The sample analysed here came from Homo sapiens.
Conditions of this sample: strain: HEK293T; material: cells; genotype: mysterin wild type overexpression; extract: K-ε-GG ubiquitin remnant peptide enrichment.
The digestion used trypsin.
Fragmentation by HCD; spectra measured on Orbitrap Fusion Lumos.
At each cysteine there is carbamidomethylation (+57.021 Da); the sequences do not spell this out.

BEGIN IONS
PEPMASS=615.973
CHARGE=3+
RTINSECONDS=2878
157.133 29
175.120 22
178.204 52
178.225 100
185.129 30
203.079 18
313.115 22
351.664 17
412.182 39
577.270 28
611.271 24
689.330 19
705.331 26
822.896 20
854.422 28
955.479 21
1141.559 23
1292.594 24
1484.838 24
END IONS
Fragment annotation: 157.133: a2; 175.120: y1; 185.129: b2; 577.270: y4; 611.271: y8++; 705.331: y5; 822.896: y12-NH3++; 1141.559: b9; 1292.594: y9
Match: LAQQIANCK[GG]QCIER (high)
Calculated mass: 1844.8985 Da; Matched intensity: 40%; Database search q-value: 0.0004; Protein: E3 ubiquitin-protein ligase Midline-1 (MID1, O15344); Residues: 295-308; Organism: Homo sapiens; Measured neutral mass: 1844.897 Da